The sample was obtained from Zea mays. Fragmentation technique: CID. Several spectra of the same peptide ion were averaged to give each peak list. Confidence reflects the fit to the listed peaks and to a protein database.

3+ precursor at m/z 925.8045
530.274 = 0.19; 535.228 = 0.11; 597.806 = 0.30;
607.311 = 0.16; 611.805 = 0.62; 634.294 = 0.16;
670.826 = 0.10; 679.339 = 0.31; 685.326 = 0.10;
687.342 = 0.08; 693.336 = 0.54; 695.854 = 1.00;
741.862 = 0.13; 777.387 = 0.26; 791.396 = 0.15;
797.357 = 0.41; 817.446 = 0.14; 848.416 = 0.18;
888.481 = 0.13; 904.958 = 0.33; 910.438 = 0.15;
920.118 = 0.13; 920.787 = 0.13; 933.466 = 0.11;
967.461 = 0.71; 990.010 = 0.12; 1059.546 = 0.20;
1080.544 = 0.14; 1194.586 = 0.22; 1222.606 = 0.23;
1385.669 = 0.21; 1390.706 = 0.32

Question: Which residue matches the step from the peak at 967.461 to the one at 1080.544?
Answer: gap=113.083; residue=leucine or isoleucine (L/I); residue mass=113.084

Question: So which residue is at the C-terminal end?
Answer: Lysine (K)

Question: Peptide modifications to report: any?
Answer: No modifications to list.

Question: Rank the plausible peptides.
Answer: IEVHQPIAGNYYPVNLGIYVEDGSK, firm, 99%

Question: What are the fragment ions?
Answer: {"y5": 535.23, "y6": 634.29, "y7": 797.36, "y8": 910.44, "y9": 967.46, "y10": 1080.54, "y11": 1194.59, "y13": 1390.71, "y13 2+": 695.85, "y14 2+": 777.39, "b5": 607.31, "b7": 817.45, "b8": 888.48, "b10": 1059.55, "b10 2+": 530.27, "b11": 1222.61, "b11 2+": 611.81, "b12": 1385.67, "b12 2+": 693.34, "b13 2+": 741.86, "b14 2+": 791.40, "b15 2+": 848.42, "b16 2+": 904.96, "b17 2+": 933.47, "b18 2+": 990.01, "b6-NH3": 687.34, "p-NH3 3+": 920.12}

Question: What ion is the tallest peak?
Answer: m/z 695.854 is labelled y13 2+, which refers to the last 13 residues (PVNLGIYVEDGSK), charge 2+.

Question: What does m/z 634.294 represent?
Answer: The peak at m/z 634.294 is assigned to y6, which represents the last 6 residues (VEDGSK), charge 1+.

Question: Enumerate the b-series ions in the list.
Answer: b5, b7, b8, b10, b11, b12, b13, b14, b15, b16, b17 and b18.

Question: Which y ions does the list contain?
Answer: y5, y6, y7, y8, y9, y10, y11, y13 and y14.